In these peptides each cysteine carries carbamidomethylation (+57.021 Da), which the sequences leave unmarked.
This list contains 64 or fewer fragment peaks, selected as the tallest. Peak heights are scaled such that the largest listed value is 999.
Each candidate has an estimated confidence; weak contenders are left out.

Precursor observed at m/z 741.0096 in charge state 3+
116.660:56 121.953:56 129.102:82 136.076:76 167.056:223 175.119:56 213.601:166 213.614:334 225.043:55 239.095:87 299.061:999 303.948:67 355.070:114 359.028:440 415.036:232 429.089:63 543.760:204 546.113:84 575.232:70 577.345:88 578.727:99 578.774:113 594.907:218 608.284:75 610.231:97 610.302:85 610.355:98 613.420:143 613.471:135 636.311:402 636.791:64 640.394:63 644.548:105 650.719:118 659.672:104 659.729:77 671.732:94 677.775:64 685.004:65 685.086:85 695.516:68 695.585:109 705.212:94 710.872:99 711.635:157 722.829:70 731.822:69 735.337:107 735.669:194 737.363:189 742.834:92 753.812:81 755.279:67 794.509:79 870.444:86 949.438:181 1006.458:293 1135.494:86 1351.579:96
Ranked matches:
1. LREDNNKTDEGPDTPSYNR (fairly high)
PTMs: none
Molecular formula: C90H141N29O37
Calculated mass: 2220.0043 Da
Precursor error: +1.2 ppm
Explained intensity: 29%
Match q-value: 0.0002
Observed mass: 2220.007 Da
Stretches of unproven order: L1-K7, T8-D9, P12-D13, P15-N18
Labelled peaks: 136.076 = immonium Y; 175.119 = y1; 543.760 = b9 2+; 608.284 = b10 2+; 610.302 = b5-H2O; 636.311 = y5; 636.791 = b11 2+; 731.822 = y13-NH3 2+; 735.337 = precursor-NH3 3+; 735.669 = precursor-NH3 3+ isotope; 737.363 = y6; 742.834 = b13 2+; 870.444 = b7; 949.438 = y8; 1006.458 = y9; 1135.494 = y10; 1351.579 = y12

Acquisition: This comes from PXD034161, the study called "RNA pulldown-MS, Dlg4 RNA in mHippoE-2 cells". Organism(s): Mus musculus. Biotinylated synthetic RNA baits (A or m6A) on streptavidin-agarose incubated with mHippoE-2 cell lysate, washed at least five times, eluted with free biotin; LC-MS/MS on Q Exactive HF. The sample: strain: mHippoE-2; material: hippocampal cell line lysate; extract: RNA pulldown, streptavidin-agarose, biotin elution. The protease here was trypsin. MS instrument: Q Exactive HF.